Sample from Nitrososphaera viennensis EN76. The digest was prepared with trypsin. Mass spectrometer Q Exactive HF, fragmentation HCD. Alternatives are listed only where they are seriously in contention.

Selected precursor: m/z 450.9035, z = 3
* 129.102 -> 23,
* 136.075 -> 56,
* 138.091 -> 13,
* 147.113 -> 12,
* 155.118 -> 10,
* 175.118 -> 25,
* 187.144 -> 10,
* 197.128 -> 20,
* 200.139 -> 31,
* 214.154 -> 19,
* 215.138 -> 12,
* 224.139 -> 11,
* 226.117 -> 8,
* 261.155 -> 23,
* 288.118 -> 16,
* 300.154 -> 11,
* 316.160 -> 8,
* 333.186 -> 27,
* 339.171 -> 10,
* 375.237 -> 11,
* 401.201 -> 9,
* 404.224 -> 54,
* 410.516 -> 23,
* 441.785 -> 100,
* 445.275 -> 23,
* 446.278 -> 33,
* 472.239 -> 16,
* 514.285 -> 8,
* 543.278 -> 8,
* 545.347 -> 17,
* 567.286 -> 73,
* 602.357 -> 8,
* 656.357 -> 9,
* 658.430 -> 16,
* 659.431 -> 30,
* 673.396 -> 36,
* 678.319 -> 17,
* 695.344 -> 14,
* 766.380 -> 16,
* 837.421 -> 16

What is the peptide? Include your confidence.
ITGELAAQYASAR (very high)

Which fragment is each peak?
136.08 = Imm-Y, 175.12 = y1, 187.14 = a2, 197.13 = b2-H2O, 215.14 = b2, 288.12 = TGE internal, 300.15 = GEL internal, 316.16 = y3-NH3, 333.19 = y3, 339.17 = y6-H2O^2+, 401.20 = b4, 404.22 = y4, 514.29 = b5, 567.29 = y5, 656.36 = b7, 678.32 = y6-NH3, 695.34 = y6, 766.38 = y7, 837.42 = y8

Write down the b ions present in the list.
b2, b4, b5 and b7.

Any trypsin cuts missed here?
None present.

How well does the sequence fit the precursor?
Using the theoretical m/z of 450.9053, one obtains an error of -3.9 ppm.

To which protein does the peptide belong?
succinate dehydrogenase (sdhA, A0A060HMQ1), residues 398 to 410.